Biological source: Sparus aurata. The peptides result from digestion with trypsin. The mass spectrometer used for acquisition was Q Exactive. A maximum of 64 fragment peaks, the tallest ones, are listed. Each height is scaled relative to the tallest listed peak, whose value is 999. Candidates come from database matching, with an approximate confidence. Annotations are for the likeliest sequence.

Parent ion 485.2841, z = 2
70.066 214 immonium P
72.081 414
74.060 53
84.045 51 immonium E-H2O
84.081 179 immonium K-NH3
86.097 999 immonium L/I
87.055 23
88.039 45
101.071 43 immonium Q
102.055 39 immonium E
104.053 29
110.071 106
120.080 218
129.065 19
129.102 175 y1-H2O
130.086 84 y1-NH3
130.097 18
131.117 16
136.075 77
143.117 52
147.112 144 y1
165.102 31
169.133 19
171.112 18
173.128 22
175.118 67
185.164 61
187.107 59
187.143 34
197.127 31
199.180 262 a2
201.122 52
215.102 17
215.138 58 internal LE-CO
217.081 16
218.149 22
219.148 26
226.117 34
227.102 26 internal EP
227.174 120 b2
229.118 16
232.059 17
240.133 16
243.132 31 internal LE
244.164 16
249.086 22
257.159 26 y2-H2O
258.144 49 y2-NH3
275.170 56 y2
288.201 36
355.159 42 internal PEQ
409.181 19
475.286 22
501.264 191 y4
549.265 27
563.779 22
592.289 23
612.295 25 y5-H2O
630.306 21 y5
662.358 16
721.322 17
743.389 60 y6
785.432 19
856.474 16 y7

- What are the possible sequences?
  {"LLLEPEQK": "99%"}

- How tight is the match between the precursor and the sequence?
  Since the calculated m/z is 485.2844, the error works out to -0.6 ppm.

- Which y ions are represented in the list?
  y1, y2, y4, y5, y6 and y7.

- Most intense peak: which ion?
  That peak, m/z 86.097, is immonium L/I: the immonium ion of leucine or isoleucine.

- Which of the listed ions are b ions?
  b2.